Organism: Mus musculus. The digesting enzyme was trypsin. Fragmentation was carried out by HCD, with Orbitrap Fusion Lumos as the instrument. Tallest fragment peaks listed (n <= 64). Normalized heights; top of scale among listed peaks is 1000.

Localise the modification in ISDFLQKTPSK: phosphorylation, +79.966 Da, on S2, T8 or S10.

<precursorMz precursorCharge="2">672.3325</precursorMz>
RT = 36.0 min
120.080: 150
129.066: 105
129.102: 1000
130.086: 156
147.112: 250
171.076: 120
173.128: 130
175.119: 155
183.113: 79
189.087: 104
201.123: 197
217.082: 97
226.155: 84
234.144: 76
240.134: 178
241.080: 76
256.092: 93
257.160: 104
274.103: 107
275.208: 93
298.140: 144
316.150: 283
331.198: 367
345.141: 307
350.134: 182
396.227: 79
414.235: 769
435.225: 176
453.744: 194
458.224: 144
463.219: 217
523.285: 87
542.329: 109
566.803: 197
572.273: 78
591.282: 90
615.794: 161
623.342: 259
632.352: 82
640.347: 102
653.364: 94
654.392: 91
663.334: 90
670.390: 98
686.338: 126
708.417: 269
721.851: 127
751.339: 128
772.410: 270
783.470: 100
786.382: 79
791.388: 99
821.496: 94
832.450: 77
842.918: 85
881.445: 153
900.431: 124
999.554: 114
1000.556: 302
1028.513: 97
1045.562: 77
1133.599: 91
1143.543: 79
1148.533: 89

y2 at 234.144 and y3 at 331.198 can be explained by T8 but not by S10. T8 accounts for b2 at 201.123, b3 at 316.150 and b4 at 463.219, which S2 cannot do. The modification resides on T8; written in full, ISDFLQKT(ph)PSK.

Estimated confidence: 99%
Peak labels: immonium F (120.08) | y1-H2O (129.10) | y1-NH3 (130.09) | y1 (147.11) | a2 (173.13) | b2-H2O (183.11) | b2 (201.12) | y2 (234.14) | int(QK) (257.16) | b3-H2O (298.14) | b3 (316.15) | y3 (331.20) | int(SDF) (350.13) | y4-H3PO4 (414.24) | a4 (435.23) | b4 (463.22) | y9-H3PO4++ (523.29) | y5-H3PO4 (542.33) | y10-H3PO4++ (566.80) | y9++ (572.27) | y10++ (615.79) | precursor-H3PO4++ (623.34) | precursor-H2O++ (663.33) | y6-H3PO4 (670.39) | y6-NH3 (751.34) | y7-H3PO4 (783.47) | b7 (832.45) | y7 (881.45) | y8 (1028.51) | y9-H3PO4 (1045.56) | y9 (1143.54)